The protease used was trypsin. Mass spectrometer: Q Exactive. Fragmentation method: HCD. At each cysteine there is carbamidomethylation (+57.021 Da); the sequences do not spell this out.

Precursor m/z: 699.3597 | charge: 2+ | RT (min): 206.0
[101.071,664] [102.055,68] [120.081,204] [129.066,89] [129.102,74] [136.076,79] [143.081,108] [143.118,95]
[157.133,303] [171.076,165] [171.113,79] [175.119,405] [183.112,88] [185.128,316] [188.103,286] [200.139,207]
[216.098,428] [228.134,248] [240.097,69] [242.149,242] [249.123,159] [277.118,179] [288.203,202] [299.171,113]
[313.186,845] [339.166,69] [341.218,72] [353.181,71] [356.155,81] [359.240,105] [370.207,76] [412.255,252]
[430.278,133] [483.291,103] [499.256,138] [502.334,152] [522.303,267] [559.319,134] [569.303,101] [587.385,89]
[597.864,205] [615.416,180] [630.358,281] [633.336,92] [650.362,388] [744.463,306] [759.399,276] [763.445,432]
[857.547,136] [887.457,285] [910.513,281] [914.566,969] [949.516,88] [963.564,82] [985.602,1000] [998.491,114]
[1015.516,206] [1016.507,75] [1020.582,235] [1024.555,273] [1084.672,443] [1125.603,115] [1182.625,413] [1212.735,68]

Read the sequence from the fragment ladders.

The precursor at m/z 699.3597 with charge 2+ has a neutral mass of 1396.705 Da.

Beginning at water plus a proton (19.018), read the y ions from the C-terminus:
y1 175.119: +156.101 = R
y2 288.203: +113.084 = L/I
y4 522.303: +234.100 = perhaps A + Y, or F + S, or H + P (order unknown)
y5 650.362: +128.059 = Q
y6 763.445: +113.083 = L/I
y7 910.513: +147.068 = F
y8 1024.555: +114.042 = N
y9 1125.603: +101.048 = T
y10 1182.625: +57.022 = G
The last y ion falls 215.09 short of MH+, which corresponds to perhaps N + T, or Q + S (order unknown)

That gives {215.09}GTNFLQ{234.100}LR; these steps do not settle the rest. L = Leu or Ile.

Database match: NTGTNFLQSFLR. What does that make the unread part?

215.09: NT, 215.091 by calculation
234.100: SF, 234.100 by calculation
Its calculated mass is 1396.710 Da, and the precursor gives 1396.705.

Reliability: confident
Identified fragments: Imm-Q at 101.071, Imm-F at 120.081, y1 at 175.119, a2 at 188.103, b2 at 216.098, y2 at 288.203, b4-H2O at 356.155, y4 at 522.303, y5-NH3 at 633.336, y5 at 650.362, y6 at 763.445, y7 at 910.513, y8 at 1024.555, y9 at 1125.603, y10 at 1182.625
Likely also present: ALQVAGLEITLIR [z=2] - b2 at 185.128, b3 at 313.186, b4 at 412.255, b5 at 483.291, y4 at 502.334, y5 at 615.416, y6 at 744.463, y7 at 857.547, y8 at 914.566, y9 at 985.602, y10 at 1084.672, y11 at 1212.735